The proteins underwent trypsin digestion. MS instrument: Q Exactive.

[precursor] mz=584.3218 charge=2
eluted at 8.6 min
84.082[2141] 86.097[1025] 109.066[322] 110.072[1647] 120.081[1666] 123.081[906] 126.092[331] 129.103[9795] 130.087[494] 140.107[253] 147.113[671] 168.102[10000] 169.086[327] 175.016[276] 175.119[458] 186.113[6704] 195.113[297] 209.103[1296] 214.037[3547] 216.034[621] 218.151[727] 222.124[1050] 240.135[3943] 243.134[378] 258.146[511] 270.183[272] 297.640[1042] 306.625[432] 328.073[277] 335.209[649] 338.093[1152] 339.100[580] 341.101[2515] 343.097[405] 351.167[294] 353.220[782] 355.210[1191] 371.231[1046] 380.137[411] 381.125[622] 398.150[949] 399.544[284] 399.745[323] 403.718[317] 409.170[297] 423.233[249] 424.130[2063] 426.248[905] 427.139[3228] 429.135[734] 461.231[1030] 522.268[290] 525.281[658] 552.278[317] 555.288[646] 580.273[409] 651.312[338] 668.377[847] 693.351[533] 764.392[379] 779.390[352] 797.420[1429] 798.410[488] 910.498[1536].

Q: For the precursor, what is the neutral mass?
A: 1166.629 Da, where the mass equals 2 times (m/z − 1.00728).

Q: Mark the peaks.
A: 147.113 = y1, 218.151 = y2, 355.210 = y3, 426.248 = y4, 555.288 = y5, 668.377 = y6, 797.420 = y7, 910.498 = y8, 258.146 = b2, 371.231 = b3, 129.103 = y1-H2O, 130.087 = y1-NH3, 240.135 = b2-H2O, 353.220 = b3-H2O, 84.082 = immonium K-NH3, 86.097 = immonium L/I, 110.072 = immonium H

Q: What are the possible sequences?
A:
* EKLEIEAHAK - 99%

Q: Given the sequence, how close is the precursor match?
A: Error -0.4 ppm vs. calculated m/z 584.3220.

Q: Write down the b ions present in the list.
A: b2 and b3.

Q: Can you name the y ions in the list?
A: y1, y2, y3, y4, y5, y6, y7 and y8.

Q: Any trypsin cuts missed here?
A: 1 (after K2).